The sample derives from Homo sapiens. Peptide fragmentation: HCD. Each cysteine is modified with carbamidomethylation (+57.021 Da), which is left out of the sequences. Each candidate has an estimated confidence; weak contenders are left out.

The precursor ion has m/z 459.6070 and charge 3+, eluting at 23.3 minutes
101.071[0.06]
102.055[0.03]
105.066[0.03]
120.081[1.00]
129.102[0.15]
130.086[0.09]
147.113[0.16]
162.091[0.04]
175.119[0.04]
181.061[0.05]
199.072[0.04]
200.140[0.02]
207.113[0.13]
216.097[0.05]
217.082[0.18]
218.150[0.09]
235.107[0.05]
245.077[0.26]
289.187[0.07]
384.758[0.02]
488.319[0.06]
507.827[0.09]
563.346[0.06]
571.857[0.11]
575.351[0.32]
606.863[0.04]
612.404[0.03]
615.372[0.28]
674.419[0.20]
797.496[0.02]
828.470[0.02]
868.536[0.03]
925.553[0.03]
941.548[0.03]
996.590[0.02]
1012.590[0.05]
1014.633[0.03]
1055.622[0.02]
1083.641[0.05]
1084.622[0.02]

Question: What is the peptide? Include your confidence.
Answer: FSQFVRPLIAAK, very strong, 99%

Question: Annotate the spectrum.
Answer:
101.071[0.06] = immonium Q
102.055[0.03] = unassigned
105.066[0.03] = unassigned
120.081[1.00] = immonium F
129.102[0.15] = y1-H2O
130.086[0.09] = y1-NH3
147.113[0.16] = y1
162.091[0.04] = unassigned
175.119[0.04] = unassigned
181.061[0.05] = unassigned
199.072[0.04] = unassigned
200.140[0.02] = y2-H2O
207.113[0.13] = a2
216.097[0.05] = SQ internal
217.082[0.18] = unassigned
218.150[0.09] = y2
235.107[0.05] = b2
245.077[0.26] = unassigned
289.187[0.07] = y3
384.758[0.02] = y7²⁺
488.319[0.06] = unassigned
507.827[0.09] = y9²⁺
563.346[0.06] = y10-NH3²⁺
571.857[0.11] = y10²⁺
575.351[0.32] = unassigned
606.863[0.04] = y11-NH3²⁺
612.404[0.03] = y6
615.372[0.28] = y11²⁺
674.419[0.20] = unassigned
797.496[0.02] = unassigned
828.470[0.02] = unassigned
868.536[0.03] = unassigned
925.553[0.03] = unassigned
941.548[0.03] = unassigned
996.590[0.02] = unassigned
1012.590[0.05] = unassigned
1014.633[0.03] = unassigned
1055.622[0.02] = unassigned
1083.641[0.05] = unassigned
1084.622[0.02] = unassigned

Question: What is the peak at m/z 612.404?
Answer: The ion y6 accounts for m/z 612.404: the last 6 residues (PLIAAK), charge 1+.

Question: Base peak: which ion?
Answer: The ion at m/z 120.081 is immonium F, corresponding to the immonium ion of phenylalanine.

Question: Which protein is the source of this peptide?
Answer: Chromodomain-helicase-DNA-binding protein 4 (CHD4, Q14839), residues 181 to 192.

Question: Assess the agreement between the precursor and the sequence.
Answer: By calculation the m/z is 459.6065, which means an error of +1.1 ppm.